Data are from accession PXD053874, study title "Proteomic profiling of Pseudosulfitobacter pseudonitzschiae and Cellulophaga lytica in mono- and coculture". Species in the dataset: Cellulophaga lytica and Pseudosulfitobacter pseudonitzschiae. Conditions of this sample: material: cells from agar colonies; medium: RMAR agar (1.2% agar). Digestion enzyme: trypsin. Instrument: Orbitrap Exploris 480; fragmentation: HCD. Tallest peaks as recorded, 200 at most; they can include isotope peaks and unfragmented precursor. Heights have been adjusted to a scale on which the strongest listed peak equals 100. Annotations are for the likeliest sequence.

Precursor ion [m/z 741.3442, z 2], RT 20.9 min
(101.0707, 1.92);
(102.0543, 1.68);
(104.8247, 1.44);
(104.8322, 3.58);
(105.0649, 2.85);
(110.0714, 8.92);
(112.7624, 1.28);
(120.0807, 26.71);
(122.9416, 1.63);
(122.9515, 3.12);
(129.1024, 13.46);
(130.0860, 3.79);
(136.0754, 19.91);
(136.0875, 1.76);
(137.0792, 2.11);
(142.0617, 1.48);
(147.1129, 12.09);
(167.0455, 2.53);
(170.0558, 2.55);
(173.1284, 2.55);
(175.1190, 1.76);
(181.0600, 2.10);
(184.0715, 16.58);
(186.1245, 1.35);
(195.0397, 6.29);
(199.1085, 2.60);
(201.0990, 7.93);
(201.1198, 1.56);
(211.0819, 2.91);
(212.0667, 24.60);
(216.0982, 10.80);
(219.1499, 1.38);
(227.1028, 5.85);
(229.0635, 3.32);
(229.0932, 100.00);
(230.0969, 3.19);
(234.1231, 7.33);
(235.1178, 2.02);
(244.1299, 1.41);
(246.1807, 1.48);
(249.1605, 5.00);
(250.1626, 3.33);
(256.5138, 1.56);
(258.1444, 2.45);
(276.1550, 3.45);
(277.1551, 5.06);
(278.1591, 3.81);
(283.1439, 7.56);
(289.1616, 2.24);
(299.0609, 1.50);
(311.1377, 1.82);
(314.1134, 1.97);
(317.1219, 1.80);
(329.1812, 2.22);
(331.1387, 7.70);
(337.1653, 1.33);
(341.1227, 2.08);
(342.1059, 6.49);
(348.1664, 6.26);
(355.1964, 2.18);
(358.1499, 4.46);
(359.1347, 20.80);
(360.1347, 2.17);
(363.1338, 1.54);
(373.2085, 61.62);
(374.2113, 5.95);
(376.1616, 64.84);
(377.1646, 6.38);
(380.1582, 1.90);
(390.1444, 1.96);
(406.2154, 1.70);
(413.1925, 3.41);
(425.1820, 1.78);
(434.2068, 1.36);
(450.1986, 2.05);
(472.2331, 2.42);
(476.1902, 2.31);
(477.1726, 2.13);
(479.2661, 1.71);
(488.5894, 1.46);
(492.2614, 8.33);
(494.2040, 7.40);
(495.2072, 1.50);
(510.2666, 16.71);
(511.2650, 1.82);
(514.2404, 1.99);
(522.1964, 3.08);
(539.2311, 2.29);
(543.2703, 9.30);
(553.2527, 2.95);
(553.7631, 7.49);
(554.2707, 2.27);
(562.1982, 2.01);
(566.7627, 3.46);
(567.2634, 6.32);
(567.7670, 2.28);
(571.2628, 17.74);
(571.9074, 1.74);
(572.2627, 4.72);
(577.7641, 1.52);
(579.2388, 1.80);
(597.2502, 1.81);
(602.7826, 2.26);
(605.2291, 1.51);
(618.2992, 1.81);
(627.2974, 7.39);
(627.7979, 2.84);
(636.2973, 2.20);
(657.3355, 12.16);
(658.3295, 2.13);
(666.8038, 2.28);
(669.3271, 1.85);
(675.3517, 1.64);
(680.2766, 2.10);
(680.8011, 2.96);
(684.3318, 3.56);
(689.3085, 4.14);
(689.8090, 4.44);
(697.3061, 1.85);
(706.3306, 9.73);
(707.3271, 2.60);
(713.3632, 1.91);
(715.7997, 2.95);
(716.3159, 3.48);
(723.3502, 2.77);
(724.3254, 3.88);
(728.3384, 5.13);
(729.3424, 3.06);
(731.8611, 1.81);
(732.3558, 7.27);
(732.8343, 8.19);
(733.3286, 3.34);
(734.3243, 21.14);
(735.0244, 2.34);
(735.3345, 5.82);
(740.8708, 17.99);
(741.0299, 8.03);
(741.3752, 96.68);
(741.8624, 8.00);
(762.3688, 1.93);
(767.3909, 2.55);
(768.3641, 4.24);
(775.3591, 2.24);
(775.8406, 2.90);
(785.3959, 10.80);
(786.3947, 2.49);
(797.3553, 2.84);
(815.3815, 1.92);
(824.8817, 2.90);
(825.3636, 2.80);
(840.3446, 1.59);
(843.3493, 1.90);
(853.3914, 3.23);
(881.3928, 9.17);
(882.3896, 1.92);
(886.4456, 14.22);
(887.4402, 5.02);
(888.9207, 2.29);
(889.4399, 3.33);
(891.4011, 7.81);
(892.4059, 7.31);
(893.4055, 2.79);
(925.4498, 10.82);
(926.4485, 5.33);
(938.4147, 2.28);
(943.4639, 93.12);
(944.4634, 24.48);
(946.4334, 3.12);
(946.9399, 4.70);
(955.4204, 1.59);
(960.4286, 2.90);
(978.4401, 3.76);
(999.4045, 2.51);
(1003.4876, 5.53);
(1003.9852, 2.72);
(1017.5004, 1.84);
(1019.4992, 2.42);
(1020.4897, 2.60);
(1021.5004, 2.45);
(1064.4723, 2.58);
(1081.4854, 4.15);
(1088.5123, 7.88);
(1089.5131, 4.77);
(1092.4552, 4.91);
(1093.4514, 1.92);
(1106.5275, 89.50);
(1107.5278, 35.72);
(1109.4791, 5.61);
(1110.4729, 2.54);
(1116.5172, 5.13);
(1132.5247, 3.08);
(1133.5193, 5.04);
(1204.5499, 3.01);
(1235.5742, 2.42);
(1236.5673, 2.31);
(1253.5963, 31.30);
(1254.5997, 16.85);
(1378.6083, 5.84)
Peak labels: imm Q at 101.07, imm E at 102.05, imm H at 110.07, imm F at 120.08, y1-H2O at 129.10, y1-NH3 at 130.09, imm Y at 136.08, imm Y iso1 at 137.08, y1 at 147.11, PE-CO internal at 199.11, a2 at 201.10, b2-H2O at 211.08, b2-NH3 at 212.07, PE internal at 227.10, b2 at 229.09, b2 iso1 at 230.10, HP internal at 235.12, y2-H2O at 258.14, y2 at 276.16, FY-CO internal at 283.14, FY internal at 311.14, a3 at 348.17, y3-H2O at 355.20, b3-H2O at 358.15, b3-NH3 at 359.13, b3-NH3 iso1 at 360.13, y3 at 373.21, y3 iso1 at 374.21, b3 at 376.16, b3 iso1 at 377.16, QFH internal at 413.19, NFY internal at 425.18, GTQF internal at 434.21, YGTQ internal at 450.20, y8(2+) at 472.23, y4-H2O at 492.26, y4 at 510.27, y4 iso1 at 511.27, TQFH internal at 514.24, b4-NH3 at 522.20, y9(2+) at 553.76, y10-H2O(2+) at 618.30, y10(2+) at 627.30, y10(2+) iso1 at 627.80, y5 at 657.34, prec-NH3(2+) at 732.83, y6-H2O at 767.39, y6-NH3 at 768.36, y6 at 785.40, y6 iso1 at 786.39, y7 at 886.45, y8-H2O at 925.45, y8-H2O iso1 at 926.45, y8 at 943.46, y8 iso1 at 944.46, a9 at 1081.49, y9-H2O at 1088.51, y9-H2O iso1 at 1089.51, b9-NH3 at 1092.46, b9-NH3 iso1 at 1093.45, y9 at 1106.53, y9 iso1 at 1107.53, b9 at 1109.48, b9 iso1 at 1110.47, y10-H2O at 1235.57, y10-H2O iso1 at 1236.57, y10 at 1253.60, y10 iso1 at 1254.60
Sequence: NNFYGTQFHPEK [secure, 99%]
Formula: C68H92N18O20; Precursor mass error: +0.2 ppm; Share of listed intensity explained: 61%; Bonds covered: 10 of 11; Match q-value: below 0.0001; Source protein: Imidazole glycerol phosphate synthase subunit HisH (hisH, F0RCP0); Protein's organism: Cellulophaga lytica